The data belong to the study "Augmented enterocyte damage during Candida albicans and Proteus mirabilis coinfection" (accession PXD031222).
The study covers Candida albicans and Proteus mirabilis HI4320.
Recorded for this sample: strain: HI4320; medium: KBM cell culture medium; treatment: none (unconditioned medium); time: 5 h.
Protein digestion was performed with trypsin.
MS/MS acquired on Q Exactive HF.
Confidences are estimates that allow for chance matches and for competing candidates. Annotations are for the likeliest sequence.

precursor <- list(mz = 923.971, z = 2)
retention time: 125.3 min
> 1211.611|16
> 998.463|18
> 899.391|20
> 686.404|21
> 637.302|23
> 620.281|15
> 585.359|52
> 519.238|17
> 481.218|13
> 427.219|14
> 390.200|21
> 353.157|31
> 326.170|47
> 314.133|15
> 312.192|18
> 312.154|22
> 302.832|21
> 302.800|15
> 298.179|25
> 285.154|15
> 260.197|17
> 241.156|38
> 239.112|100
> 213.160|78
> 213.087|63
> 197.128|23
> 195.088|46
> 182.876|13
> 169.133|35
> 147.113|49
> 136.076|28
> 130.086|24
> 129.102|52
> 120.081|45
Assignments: 147.113: y1 +K; 260.197: y2 +L; 585.359: y5 +PDI; 686.404: y6 +T; 239.112: b2 +TH; 353.157: b3 +N; 481.218: b4 +Q; 637.302: b6 +GV; 899.391: b8 +FD; 998.463: b9 +V; 129.102: y1-H2O; 130.086: y1-NH3; 620.281: b6-NH3; 213.087: internal PD; 285.154: internal QGV; 314.133: internal TPD; 326.170: internal PDI; 427.219: internal TPDI; 120.081: imm. F; 136.076: imm. Y
Likeliest peptide: THNQGVFDVYTPDILK
Match confidence: confident, 99%
Theoretical neutral mass: 1845.9261 Da
Share of listed intensity explained: 63%
Cleavages seen: 10 of 15
Protein: Formate acetyltransferase (pflB, B4EV98)
Taxon: Proteus mirabilis
Observed mass: 1845.927 Da
Order taken from the database: T1-H2, G5-V6, F7-D8, P12-I14